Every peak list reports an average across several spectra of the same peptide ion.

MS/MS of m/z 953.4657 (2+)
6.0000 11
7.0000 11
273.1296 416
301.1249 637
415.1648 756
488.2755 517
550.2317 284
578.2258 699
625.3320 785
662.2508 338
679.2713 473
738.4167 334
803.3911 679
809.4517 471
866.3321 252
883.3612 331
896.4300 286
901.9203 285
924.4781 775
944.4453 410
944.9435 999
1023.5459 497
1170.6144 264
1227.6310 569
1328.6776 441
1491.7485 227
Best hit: NWNYTGFVDAIHNGLGK
Reliability: almost certain, 99%
Also possible: none
What each peak is:
6.0000 11 none
7.0000 11 none
273.1296 416 a_2
301.1249 637 b_2
415.1648 756 b_3
488.2755 517 y_5
550.2317 284 a_4
578.2258 699 b_4
625.3320 785 y_6
662.2508 338 b_5-NH3
679.2713 473 b_5
738.4167 334 y_7
803.3911 679 y_15^2
809.4517 471 y_8
866.3321 252 b_7-NH3
883.3612 331 b_7
896.4300 286 y_16^2
901.9203 285 none
924.4781 775 y_9
944.4453 410 precursor-H2O^2
944.9435 999 precursor-NH3^2
1023.5459 497 y_10
1170.6144 264 y_11
1227.6310 569 y_12
1328.6776 441 y_13
1491.7485 227 y_14

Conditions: Species: Zea mays. The peptide ions were fragmented by CID.